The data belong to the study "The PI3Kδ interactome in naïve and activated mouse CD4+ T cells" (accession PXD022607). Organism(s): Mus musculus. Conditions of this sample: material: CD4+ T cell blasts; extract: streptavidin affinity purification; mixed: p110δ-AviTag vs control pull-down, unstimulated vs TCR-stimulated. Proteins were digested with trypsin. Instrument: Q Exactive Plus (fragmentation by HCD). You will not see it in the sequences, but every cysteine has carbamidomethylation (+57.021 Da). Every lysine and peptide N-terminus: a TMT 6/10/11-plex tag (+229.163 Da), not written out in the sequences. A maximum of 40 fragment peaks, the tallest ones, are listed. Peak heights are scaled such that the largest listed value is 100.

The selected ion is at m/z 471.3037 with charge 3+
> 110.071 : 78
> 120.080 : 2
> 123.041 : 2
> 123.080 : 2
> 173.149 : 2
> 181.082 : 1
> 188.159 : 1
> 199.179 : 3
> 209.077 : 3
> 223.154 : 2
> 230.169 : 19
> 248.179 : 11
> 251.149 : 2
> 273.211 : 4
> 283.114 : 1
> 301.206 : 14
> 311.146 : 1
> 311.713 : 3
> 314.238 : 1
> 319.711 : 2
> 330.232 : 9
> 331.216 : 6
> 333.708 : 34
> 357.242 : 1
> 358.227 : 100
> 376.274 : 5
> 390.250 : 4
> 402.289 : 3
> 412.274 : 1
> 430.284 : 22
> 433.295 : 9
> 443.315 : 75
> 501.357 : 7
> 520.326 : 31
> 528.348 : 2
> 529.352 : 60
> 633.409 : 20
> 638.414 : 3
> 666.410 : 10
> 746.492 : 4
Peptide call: TVVHLLSGK
ID confidence: 0.99
Mods: only the fixed ones
Formula: C59[13C]8H116N14[15N]2O16
Calculated mass: 1410.8964 Da
Precursor mass error: -5.1 ppm
Matched intensity: 57%
Cleavages seen: 8 of 8
From protein: Treacle protein (Tcof1, O08784)
Location: 145-153
Order taken from the database: none
What each peak is: 376.274 = y1, 433.295 = y2, 520.326 = y3, 633.409 = y4, 746.492 = y5, 331.216 = b1, 430.284 = b2, 529.352 = b3, 666.410 = b4, 333.708 = b4^2, 390.250 = b5^2, 412.274 = b2-H2O, 402.289 = a2, 501.357 = a3, 638.414 = a4, 223.154 = internal HL-CO, 251.149 = internal HL, 110.071 = immonium H, 230.169 = whole tag